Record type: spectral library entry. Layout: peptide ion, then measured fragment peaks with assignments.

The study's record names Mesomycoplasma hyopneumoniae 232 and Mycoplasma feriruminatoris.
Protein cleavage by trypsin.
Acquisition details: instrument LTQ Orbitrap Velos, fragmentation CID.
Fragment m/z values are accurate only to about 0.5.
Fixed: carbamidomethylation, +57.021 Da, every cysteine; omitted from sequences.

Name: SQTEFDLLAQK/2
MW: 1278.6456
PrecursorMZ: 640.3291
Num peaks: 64
199.1 7 b(2)-17
216.1 21 b(2)
238.1 9
239.3 3
258.2 5 y(2)-17
275.2 5 y(2)
282.1 10
299.1 5 b(3)-18
300.2 3
317.1 8 b(3)
346.2 29 y(3)
347.3 4
393.2 3
411.1 6
428.2 13 b(4)-18
446.2 6 b(4)
459.3 32 y(4)
460.3 4 y(4) 13C
515.1 7
524.1 28
572.4 22 y(5)
573.4 11 y(5) 13C
575.3 7 b(5)-18
579.7 3
588.3 6
593.3 4 b(5)
595.0 3
600.9 4
604.8 16
605.6 6
608.5 5
609.6 6
613.8 14
687.4 38 y(6)
688.5 9 y(6) 13C
690.4 7
691.4 3
708.3 7 b(6)
772.6 3
786.3 4
803.4 10 b(7)-18
804.4 5
821.4 8 b(7)
834.5 70 y(7)
835.6 18 y(7) 13C
838.5 5
846.2 10
881.4 4
916.5 9 b(8)-18
917.5 9 b(8)-17
934.6 11 b(8)
935.5 5 b(8) 13C
963.5 58 y(8)
964.5 30 y(8) 13C
987.6 3 b(9)-18
988.5 3
1005.5 7 b(9)
1046.7 23
1047.7 10
1064.7 100 y(9)
1065.6 42 y(9) 13C
1115.6 4 b(10)-18
1133.8 4
1134.6 5
ID confidence: 99%